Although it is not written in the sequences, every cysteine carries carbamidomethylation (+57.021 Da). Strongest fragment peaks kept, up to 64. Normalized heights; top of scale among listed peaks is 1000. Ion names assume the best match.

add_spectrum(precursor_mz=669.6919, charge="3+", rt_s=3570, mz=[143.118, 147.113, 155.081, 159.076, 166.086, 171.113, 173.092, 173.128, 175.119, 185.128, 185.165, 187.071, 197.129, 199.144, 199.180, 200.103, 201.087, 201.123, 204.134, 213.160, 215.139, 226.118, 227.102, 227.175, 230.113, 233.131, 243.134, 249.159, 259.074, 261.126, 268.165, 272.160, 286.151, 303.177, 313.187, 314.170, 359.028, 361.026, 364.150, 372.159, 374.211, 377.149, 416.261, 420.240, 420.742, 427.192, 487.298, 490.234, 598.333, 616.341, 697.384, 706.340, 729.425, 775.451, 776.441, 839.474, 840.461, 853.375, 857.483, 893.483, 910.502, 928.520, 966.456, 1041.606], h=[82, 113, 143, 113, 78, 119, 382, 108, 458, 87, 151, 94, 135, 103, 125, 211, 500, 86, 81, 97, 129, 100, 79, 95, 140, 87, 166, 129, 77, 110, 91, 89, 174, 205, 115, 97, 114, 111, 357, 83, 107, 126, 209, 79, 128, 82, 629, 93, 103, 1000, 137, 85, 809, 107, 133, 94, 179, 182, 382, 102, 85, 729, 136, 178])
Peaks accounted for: 175.119 (y1 +R), 303.177 (y2 +Q), 416.261 (y3 +I), 487.298 (y4 +A), 616.341 (y5 +E), 729.425 (y6 +I), 857.483 (y7 +Q), 928.520 (y8 +A), 1041.606 (y9 +L), 201.087 (b2 +AE), 364.150 (b3 +Y), 706.340 (b6 +LTQ), 853.375 (b7 +M(+15.99)), 966.456 (b8 +L), 286.151 (y2-NH3), 598.333 (y5-H2O), 839.474 (y7-H2O), 840.461 (y7-NH3), 420.240 (y7-H2O²⁺), 910.502 (y8-H2O), 173.092 (a2), 185.128 (int. LA), 197.129 (int. LT-H2O), 199.180 (int. LL-CO), 200.103 (int. AQ), 215.139 (int. LT), 227.175 (int. LL), 230.113 (int. TQ), 233.131 (int. M(+15.99)L-CO), 243.134 (int. IE), 261.126 (int. M(+15.99)L), 313.187 (int. LAQ), 314.170 (int. IEA), 374.211 (int. M(+15.99)LL), 377.149 (int. TQM(+15.99)), 490.234 (int. LTQM(+15.99))
Call: AEYLTQM(+15.99)LLAQIEAIQR
Match probability: 0.99
Lower-ranked matches: none close
Formula: C88H147N23O28S
Monoisotopic mass: 2006.0507 Da
Mass error: +1.6 ppm
Bonds covered: 13 of 16
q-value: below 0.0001
Protein's organism: Aliivibrio salmonicida
Observed mass: 2006.054 Da
Order not shown by the fragments: A1-E2, L4-Q6

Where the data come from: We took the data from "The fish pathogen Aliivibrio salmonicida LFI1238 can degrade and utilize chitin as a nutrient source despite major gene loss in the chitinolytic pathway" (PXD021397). Sampled organism(s): Aliivibrio salmonicida LFI1238. The sample: strain: LFI1238; medium: minimal medium with 1% beta-chitin as sole carbon source; time: mid-exponential phase. Protein cleavage by trypsin. MS/MS on Q Exactive, fragmentation by HCD.